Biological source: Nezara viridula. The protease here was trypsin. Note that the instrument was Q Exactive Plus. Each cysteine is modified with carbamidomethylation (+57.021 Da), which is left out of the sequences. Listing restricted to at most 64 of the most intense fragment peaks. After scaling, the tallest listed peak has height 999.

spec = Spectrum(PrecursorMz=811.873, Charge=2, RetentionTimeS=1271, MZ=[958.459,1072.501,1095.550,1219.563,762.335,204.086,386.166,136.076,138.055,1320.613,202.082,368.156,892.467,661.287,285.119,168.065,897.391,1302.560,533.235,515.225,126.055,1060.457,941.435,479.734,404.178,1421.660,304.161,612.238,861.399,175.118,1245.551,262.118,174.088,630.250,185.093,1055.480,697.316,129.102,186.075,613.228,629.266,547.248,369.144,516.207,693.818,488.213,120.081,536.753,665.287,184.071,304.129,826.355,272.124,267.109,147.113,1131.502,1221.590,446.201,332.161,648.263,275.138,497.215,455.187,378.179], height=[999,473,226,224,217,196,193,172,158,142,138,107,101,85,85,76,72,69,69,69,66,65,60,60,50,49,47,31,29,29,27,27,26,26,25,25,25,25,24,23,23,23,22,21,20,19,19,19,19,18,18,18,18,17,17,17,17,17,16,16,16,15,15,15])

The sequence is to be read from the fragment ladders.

For the precursor at m/z 811.873 in charge state 2+, the neutral mass is 1621.731 Da.

y series from the C-terminal end, starting value H2O + H+ (19.018):
y1 175.118: +156.100 = R
y2 304.161: +129.043 = E
y4 547.248: +243.087 = a gap consistent with D + Q, or E + N, or G + W
y5 661.287: +114.039 = N
y ion 958.459: +297.172 = a gap that this step does not resolve
y ion 1072.501: +114.042 = N
y ion 1219.563: +147.062 = F
y ion 1320.613: +101.050 = T
y ion 1421.660: +101.047 = T
How far from the last y ion to MH+? 201.08 = a gap consistent with N + S

The b ions, taken from the N-terminus, build up from a proton (1.007):
b2 202.082: +201.075 = a gap consistent with N + S
b4 404.178: +202.096 = a gap consistent with A + M, or T + T
b6 665.287: +261.109 = a gap consistent with F + N
b7 762.335: +97.048 = P
b8 861.399: +99.064 = V

Given the precursor mass, the b ion at 861.399 and the y ion at 661.287 break bonds that are 101.06 apart: T

That gives [201.075 Da]TTFNPVTN[243.087 Da]ER; these steps do not settle the rest.

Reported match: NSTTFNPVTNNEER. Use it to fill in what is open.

- NS: calculated 201.075, observed 201.075
- NE: calculated 243.086, observed 243.087
Whole peptide: calculated 1621.733 Da, measured 1621.731.

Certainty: 99%
Marked peaks: 120.081 imm. F, 174.088 a2, 175.118 y1, 184.071 b2-H2O, 202.082 b2, 262.118 int. FN, 275.138 a3, 285.119 b3-H2O, 304.161 y2, 386.166 b4-H2O, 404.178 b4, 479.734 y8^2, 533.235 b5-H2O, 536.753 y9^2, 547.248 y4, 648.263 b6-NH3, 661.287 y5, 665.287 b6, 762.335 b7, 861.399 b8, 941.435 y8-NH3, 958.459 y8, 1055.480 y9-NH3, 1072.501 y9, 1219.563 y10, 1302.560 b12-NH3, 1320.613 y11, 1421.660 y12